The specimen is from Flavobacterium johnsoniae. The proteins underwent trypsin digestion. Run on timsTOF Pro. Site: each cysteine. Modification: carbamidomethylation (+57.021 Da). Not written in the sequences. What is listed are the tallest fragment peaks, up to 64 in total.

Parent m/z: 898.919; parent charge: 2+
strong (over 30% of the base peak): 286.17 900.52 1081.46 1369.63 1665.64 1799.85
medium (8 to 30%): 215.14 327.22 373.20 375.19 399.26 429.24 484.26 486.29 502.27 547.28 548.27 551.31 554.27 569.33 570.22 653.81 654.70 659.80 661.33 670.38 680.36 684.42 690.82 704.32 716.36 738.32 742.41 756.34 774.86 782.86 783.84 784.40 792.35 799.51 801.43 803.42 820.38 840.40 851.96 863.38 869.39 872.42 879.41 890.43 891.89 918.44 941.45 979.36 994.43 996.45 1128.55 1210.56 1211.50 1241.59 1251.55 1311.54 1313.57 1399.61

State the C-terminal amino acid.
Arginine (R).

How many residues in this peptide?
17 residues in total.

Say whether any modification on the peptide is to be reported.
No, none.

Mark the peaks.
b3	286.17
b4	399.26
b5	486.29
y5	547.28
b6-H2O	569.33
y6	661.33
y14 2+	756.34
y15-H2O 2+	782.86
y7	792.35
b8	803.42
y8	879.41
b9	918.44
y9	994.43
y10	1081.46
y12	1311.54

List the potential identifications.
TIAISTESDSMNTAAER
P(correct): 99%
Other possibilities: n/a

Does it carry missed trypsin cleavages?
It has none.

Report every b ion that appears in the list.
b3, b4, b5, b8 and b9.